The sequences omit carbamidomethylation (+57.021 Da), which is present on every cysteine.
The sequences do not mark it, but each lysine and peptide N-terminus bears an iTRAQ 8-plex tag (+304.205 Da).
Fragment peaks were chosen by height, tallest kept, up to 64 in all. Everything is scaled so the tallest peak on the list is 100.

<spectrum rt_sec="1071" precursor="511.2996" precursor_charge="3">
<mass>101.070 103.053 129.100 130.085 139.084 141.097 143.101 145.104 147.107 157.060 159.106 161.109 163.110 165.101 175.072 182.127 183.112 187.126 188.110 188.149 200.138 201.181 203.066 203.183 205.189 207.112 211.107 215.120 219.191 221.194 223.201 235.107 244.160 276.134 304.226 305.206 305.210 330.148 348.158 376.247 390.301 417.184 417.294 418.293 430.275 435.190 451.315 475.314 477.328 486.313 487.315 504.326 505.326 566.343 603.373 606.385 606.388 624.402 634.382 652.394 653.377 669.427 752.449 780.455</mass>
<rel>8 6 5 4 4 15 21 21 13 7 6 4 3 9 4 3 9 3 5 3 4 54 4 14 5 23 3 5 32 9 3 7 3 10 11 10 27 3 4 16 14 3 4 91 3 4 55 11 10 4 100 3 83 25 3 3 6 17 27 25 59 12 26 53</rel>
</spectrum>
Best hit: LSFQVSDK - 99%
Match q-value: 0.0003; Precursor neutral mass: 1530.877 Da; Order not fixed by the main ion series: none
Assigned peaks: {"b2-H2O": 487.315, "b1": 418.293, "b2": 505.326, "y3": 653.377, "y1": 451.315, "b4": 780.455, "tag ion": 305.210, "b3-H2O": 634.382, "y4": 752.449, "y2": 566.343, "b3": 652.394, "internal SF-CO": 207.112, "a3": 624.402, "a1": 390.301, "internal FQ": 276.134, "a2": 477.328, "Imm-Q": 101.070, "internal SF": 235.107, "internal SD-CO": 175.072, "internal SD": 203.066}

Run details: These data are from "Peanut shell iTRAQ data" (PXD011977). Organism of origin: Arachis hypogaea. The sample: run type: fraction series; material: shell; extract: high-pH reversed-phase peptide fraction; itraq channels: mixed treatment conditions. Protease: trypsin. Recorded on TripleTOF 5600.